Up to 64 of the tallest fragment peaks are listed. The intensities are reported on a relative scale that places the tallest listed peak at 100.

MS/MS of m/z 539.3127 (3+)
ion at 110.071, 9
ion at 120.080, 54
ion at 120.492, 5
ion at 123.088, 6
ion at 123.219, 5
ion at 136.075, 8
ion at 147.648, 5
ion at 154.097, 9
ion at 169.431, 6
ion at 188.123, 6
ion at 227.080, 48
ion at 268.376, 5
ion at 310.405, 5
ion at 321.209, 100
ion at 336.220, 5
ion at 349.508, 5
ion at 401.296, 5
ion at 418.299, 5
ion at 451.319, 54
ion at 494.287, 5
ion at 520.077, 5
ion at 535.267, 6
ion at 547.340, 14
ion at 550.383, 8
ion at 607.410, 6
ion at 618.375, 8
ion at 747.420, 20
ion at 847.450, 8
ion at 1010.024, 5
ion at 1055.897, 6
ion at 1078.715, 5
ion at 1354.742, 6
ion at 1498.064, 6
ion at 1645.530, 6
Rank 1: [TMTpro]-IEAEFDGVK[TMTpro]
Reliability: highly likely, 95%
Not ruled out: none found
Modifications: a TMTpro tag on the N-terminus and a TMTpro tag on K9; Theoretical neutral mass: 1614.9114 Da; Intensity explained: 37%; Precursor neutral mass: 1614.916 Da; Residues the ladder does not order: F5-D6
Explained peaks:
| m/z | ion |
|---|---|
| 120.080 | immonium F |
| 418.299 | b1 |
| 451.319 | y1 |
| 547.340 | b2 |
| 550.383 | y2 |
| 607.410 | y3 |
| 618.375 | b3 |
| 747.420 | b4 |

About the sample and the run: Peptides were generated by digestion with trypsin. The spectra were recorded on Orbitrap Exploris 480. Processing: isotope clusters collapsed and converted to charge 1; other peaks left as measured.